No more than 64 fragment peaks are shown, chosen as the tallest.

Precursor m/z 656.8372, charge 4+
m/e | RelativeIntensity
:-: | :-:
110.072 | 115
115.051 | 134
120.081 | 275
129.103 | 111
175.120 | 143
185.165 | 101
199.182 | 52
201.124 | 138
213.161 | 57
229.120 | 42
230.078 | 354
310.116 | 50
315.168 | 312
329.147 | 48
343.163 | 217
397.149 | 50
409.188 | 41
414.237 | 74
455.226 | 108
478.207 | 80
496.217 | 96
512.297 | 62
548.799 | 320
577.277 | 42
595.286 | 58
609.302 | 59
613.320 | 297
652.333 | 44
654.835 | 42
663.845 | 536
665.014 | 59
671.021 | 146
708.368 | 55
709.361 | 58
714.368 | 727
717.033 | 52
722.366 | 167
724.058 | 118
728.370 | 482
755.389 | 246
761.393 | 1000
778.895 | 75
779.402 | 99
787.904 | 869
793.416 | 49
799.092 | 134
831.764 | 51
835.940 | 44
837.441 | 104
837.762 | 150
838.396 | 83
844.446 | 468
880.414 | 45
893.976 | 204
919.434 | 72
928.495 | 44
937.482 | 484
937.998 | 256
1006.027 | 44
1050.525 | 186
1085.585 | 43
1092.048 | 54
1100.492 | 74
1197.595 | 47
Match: GGDIVGDHSVIFTTEGERLELSHR
Probability correct: 99%
Elemental formula: C112H178N34O39
Monoisotopic mass: 2623.2990 Da
Error: +7.9 ppm
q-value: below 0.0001
Protein: 4-hydroxy-tetrahydrodipicolinate reductase (dapB, Q6LYR5)
Residues: 212-235
Protein's organism: Methanococcus maripaludis
Precursor neutral mass: 2623.320 Da
Assignments: y20³⁺ at 761.393 | y13²⁺ at 787.904 | y12²⁺ at 714.368 | y11²⁺ at 663.845 | y19³⁺ at 728.370 | y14²⁺ at 844.446 | b3 at 230.078 | y9²⁺ at 548.799 | a4 at 315.168 | y10²⁺ at 613.320 | imm. F at 120.081 | b4 at 343.163 | y15²⁺ at 893.976 | b11 at 1050.525 | y17³⁺ at 671.021 | y1 at 175.120 | LS internal at 201.124 | b2 at 115.051 | y21³⁺ at 799.092 | imm. H at 110.072 | IV-CO internal at 185.165 | y13-H2O²⁺ isotope at 779.402 | y13-H2O²⁺ at 778.895 | b10-H2O at 919.434 | y4 at 512.297 | y18³⁺ at 709.361 | IV internal at 213.161 | y19²⁺ at 1092.048 | GDH internal at 310.116 | GDHS internal at 397.149 | b12 at 1197.595 | y16-H2O²⁺ at 928.495 | p-H2O⁴⁺ at 652.333 | y17²⁺ at 1006.027 | y14-NH3²⁺ at 835.940 | DI internal at 229.120 | y11-H2O²⁺ at 654.835 | VGDH internal at 409.188

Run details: Organisms in this study: Nitratidesulfovibrio vulgaris str. Hildenborough and Methanococcus maripaludis S2. Conditions of this sample: material: whole cells; medium: CCMA medium, anaerobic, 37 °C; time: stationary phase. Enzyme: trypsin. The instrument was Orbitrap Exploris 480, and the fragmentation method was HCD.